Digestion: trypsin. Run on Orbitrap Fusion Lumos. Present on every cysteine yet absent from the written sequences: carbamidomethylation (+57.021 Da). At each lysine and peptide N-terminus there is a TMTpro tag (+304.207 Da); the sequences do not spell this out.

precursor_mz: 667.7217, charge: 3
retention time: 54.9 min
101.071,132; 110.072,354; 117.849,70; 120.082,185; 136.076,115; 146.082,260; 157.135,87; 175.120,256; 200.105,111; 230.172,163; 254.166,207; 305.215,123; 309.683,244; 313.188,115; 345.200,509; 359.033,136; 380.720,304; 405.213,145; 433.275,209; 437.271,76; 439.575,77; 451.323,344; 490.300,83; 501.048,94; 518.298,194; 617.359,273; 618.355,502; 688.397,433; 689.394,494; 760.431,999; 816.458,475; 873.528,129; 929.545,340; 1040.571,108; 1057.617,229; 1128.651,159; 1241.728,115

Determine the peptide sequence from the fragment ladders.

Taking the precursor at m/z 667.7217 with its charge of 3+, we get a neutral mass of 2000.143 Da.

y series, reading in from the C-terminus, initial value water plus a proton (19.018):
y1 175.120: +156.102 = R
y3 405.213: +230.093 = tentatively E + T, or M + V, order unknown
y4 518.298: +113.085 = L/I
y5 617.359: +99.061 = V
y6 688.397: +71.038 = A
y7 816.458: +128.061 = Q
y8 929.545: +113.087 = L/I
y9 1057.617: +128.072 = Q
y10 1128.651: +71.034 = A
y11 1241.728: +113.077 = L/I
Intact peptide (MH+) less the final y ion: 759.42 = a gap (residues unknown)

The b-ion series, read from the N-terminus, with a start of 1.007 (one proton):
b1 433.275: +432.268 = Q with the terminal +304.21
b2 490.300: +57.025 = G
b3 618.355: +128.055 = Q
b4 689.394: +71.039 = A
b5 760.431: +71.037 = A
b6 873.528: +113.097 = L/I

That gives QGQAALAQLQAVL<230.093>R; these steps do not settle the rest. Leu and Ile weigh the same, so both are written L.

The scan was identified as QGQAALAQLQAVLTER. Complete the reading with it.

Gap 230.093 -> TE (230.090)
Calculated mass 2000.134 Da; observed 2000.143 Da.

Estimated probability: 99%
Explained peaks: 760.431: b5; 618.355: b3; 689.394: b4; 816.458: y7; 688.397: y6; 929.545: y8; 617.359: y5; 175.120: y1; 1057.617: y9; 433.275: b1; 518.298: y4; 1128.651: y10; 405.213: y3; 101.071: imm Q; 873.528: b6; 305.215: whole tag; 313.188: int. LAQ; 1241.728: y11; 200.105: int. QA; 1040.571: y9-NH3; 490.300: b2